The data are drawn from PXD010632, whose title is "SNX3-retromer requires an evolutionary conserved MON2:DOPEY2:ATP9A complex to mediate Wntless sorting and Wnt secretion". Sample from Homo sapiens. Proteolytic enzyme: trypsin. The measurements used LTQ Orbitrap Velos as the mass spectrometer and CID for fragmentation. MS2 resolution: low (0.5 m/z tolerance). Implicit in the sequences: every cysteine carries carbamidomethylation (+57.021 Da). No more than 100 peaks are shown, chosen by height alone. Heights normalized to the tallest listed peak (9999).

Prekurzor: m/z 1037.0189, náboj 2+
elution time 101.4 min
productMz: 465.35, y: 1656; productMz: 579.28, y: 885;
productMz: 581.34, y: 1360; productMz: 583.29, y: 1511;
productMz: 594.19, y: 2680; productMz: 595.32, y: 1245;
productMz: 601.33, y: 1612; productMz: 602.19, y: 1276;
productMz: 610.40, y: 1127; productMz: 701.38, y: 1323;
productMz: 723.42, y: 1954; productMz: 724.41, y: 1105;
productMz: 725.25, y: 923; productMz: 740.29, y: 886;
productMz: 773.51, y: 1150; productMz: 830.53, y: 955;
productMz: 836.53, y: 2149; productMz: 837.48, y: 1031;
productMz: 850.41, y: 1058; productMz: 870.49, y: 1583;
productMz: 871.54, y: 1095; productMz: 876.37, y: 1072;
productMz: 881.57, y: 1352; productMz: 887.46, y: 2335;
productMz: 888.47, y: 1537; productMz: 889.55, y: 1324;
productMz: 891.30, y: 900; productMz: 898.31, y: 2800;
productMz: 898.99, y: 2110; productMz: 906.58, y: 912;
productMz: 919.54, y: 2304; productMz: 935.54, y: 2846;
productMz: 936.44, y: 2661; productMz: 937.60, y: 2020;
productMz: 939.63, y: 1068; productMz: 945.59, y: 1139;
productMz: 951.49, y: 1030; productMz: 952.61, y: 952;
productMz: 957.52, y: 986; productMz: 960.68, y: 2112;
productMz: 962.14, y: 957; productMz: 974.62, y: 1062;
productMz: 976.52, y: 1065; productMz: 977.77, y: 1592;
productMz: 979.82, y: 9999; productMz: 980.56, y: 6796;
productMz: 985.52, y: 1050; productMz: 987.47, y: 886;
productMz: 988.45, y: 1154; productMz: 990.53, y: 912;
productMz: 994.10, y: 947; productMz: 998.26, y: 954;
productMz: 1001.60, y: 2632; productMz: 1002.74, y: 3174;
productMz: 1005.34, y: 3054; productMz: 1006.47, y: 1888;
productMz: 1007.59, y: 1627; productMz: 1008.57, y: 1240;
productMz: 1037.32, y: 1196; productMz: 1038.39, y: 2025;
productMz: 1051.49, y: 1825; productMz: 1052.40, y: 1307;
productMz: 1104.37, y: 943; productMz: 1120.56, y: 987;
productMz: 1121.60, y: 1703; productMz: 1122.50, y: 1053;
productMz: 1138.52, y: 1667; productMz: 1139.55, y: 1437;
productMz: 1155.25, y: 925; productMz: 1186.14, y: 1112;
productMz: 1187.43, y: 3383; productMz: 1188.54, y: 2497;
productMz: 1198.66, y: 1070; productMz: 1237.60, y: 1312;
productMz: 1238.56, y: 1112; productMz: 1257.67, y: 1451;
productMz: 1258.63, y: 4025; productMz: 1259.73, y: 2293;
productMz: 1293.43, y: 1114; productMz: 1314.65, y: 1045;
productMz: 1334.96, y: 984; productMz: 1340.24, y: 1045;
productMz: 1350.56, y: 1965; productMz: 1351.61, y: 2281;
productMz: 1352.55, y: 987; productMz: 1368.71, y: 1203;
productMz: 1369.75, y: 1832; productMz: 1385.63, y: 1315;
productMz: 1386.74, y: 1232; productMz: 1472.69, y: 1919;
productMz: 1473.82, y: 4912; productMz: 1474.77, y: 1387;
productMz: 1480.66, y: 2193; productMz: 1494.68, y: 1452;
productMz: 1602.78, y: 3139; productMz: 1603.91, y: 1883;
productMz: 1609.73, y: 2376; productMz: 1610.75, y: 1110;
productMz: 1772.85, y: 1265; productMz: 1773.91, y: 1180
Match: DYGK[+8.0142]ESQAK[+8.0142]DVIEEYFK[+8.0142]
ID confidence: 0.99
Bonds covered: 9 of 16 | Protein match: Small ribosomal subunit protein eS12 (RPS12, P25398) | Protein's organism: Homo sapiens
Fragment ions: 465.35 (y3) | 583.29 (b5-H2O) | 594.19 (y4 or y9²⁺) | 601.33 (b5) | 723.42 (y5) | 724.41 (y5+i) | 836.53 (y6) | 837.48 (y6+i) | 870.49 (b8-NH3) | 871.54 (b8-NH3+i) | 887.46 (b8) | 888.47 (b8+i) | 935.54 (y7) | 979.82 (y16²⁺) | 1120.56 (b10-H2O) | 1121.60 (b10-NH3) | 1122.50 (b10-NH3+i) | 1138.52 (b10) | 1139.55 (b10+i) | 1237.60 (b11) | 1238.56 (b11+i) | 1257.67 (y10) | 1350.56 (b12) | 1385.63 (y11) | 1386.74 (y11+i) | 1472.69 (y12)